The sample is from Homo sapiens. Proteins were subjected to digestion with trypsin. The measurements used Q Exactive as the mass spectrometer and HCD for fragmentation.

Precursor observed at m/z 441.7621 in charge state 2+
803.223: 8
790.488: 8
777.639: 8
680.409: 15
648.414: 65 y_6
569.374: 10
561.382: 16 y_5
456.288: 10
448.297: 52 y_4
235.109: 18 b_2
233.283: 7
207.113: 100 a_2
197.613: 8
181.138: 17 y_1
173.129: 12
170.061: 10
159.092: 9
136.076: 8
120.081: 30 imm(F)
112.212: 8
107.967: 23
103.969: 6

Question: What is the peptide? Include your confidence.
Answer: SFSLGPLR[+6.0201] (very strong, 99%)